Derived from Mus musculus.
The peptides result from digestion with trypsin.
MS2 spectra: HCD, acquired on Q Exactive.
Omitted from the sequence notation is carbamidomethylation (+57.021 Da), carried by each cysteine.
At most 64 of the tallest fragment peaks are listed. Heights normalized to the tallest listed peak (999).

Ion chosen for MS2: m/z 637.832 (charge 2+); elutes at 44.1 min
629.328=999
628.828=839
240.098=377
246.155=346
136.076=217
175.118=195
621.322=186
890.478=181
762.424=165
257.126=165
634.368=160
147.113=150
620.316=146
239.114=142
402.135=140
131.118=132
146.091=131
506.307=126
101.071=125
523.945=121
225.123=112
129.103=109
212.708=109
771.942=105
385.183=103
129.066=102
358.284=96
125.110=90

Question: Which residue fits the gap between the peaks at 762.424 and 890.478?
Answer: A difference of 128.054 is observed; it matches glutamine (Q), residue mass 128.059.

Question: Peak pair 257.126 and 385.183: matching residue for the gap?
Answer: The difference is 128.057, which corresponds to glutamine (Q), residue mass 128.059.

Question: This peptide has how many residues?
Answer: Residues: 10.

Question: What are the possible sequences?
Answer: QQQQQQFLAR (0.99)

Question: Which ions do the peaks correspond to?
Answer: a1 101.07; y1 175.12; b2-H2O 239.11; b2-NH3 240.10; y2 246.16; b2 257.13; b3 385.18; y4 506.31; prec-H2O^2+ 628.83; prec-H2O^2+ iso1 629.33; y5 634.37; y6 762.42; y7 890.48

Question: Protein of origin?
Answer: Golgi integral membrane protein 4 (Golim4, Q8BXA1), residues 409 to 418.

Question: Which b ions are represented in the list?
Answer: b2 and b3.

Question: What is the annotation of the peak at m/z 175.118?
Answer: It is y1 at m/z 175.118: the last residue (R), charge 1+.

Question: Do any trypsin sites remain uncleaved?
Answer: No missed sites.